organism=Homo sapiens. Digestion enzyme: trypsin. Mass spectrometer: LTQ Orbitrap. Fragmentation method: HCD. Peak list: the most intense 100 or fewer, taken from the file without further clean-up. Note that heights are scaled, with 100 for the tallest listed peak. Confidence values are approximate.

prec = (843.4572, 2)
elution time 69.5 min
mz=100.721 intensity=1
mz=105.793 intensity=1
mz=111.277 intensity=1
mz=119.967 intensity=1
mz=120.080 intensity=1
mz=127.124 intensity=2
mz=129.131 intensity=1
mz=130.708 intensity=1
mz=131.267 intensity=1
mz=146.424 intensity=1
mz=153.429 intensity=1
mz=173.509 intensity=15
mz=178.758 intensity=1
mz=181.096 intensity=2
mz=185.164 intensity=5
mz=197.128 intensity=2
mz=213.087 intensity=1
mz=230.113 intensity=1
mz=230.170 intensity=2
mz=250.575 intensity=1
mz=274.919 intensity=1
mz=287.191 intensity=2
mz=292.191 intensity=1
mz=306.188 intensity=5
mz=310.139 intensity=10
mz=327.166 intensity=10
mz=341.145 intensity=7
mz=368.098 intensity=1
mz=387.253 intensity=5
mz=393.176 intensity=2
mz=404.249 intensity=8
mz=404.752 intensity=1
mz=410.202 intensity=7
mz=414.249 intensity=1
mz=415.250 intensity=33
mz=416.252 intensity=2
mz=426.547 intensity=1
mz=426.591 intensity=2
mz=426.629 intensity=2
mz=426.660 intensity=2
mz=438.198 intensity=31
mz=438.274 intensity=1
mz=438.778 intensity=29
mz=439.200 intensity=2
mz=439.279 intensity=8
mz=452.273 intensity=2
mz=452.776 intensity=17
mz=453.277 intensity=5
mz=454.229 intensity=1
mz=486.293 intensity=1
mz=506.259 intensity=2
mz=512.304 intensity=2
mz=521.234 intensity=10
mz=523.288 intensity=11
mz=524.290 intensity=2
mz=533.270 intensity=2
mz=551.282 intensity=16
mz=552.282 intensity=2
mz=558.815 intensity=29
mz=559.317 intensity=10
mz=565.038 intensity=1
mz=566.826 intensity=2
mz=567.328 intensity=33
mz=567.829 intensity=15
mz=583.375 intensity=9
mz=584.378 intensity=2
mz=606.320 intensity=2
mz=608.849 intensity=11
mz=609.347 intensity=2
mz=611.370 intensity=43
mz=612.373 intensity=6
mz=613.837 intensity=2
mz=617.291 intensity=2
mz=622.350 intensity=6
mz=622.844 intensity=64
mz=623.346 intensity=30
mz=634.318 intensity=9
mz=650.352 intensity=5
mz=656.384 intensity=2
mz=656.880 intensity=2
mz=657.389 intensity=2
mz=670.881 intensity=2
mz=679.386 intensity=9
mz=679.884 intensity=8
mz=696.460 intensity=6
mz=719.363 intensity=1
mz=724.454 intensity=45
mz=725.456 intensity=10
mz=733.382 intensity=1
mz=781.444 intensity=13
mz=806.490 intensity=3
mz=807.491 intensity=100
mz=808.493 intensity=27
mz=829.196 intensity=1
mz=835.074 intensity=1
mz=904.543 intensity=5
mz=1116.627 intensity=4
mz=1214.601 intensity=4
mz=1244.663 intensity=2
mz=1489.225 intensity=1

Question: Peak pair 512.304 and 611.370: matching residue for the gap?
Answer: Difference 99.066, in line with valine (V) (residue mass 99.068).

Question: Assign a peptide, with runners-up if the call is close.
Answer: {"(tmt)-GQPVLT(ph)PPDQLVI": 0.99}

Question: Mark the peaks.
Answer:
- 127.124: tag reporter
- 129.131: tag reporter
- 230.170: whole tag
- 287.191: b1
- 310.139: PPD internal
- 341.145: PDQ internal
- 387.253: a2
- 415.250: b2
- 416.252: b2 13C
- 438.198: PPDQ internal
- 438.274: QPVL internal
- 439.200: PPDQ internal 13C
- 454.229: PDQL internal
- 512.304: b3
- 551.282: PPDQL internal
- 552.282: PPDQL internal 13C
- 583.375: a4
- 584.378: a4 13C
- 611.370: b4
- 612.373: b4 13C
- 650.352: PPDQLV internal
- 696.460: a5
- 724.454: b5
- 725.456: b5 13C
- 781.444: y7
- 807.491: b6-H3PO4
- 808.493: b6-H3PO4 13C
- 904.543: b7-H3PO4
- 1116.627: b9-H3PO4
- 1214.601: b9

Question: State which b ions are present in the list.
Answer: b1, b2, b3, b4, b5 and b9.

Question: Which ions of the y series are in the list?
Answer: y7.

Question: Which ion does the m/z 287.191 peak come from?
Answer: m/z: 287.191 | Ion: b1 | Description: the first residue (G), charge 1+

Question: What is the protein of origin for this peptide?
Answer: Protein kinase C alpha type (PRKCA, P17252), residues 633 to 645.